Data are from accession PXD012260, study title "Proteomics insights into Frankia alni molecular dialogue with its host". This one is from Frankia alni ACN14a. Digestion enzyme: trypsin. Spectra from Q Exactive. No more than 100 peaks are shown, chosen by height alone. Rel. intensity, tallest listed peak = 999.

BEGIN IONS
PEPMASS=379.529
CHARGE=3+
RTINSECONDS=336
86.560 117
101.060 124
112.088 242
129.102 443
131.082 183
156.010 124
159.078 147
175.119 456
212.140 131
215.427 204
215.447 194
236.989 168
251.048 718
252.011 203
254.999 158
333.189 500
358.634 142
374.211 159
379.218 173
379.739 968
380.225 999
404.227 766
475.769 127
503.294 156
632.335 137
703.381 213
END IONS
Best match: ASM[Oxidation]KAEVASAR
Assignment confidence: almost certain
Modified residues: oxidation on M3
Elemental formula: C45H81N15O17S
Explained intensity: 35%
Bonds covered: 7 of 10
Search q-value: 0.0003
Source protein: Valine--tRNA ligase (valS, Q0RP11)
Position in protein: 853-863
Species: Frankia alni
Fragment annotation:
175.119  y1 +R
333.189  y3 +SA
404.227  y4 +A
503.294  y5 +V
632.335  y6 +E
703.381  y7 +A
159.078  b2 +AS
131.082  a2
112.088  imm(R-NH3)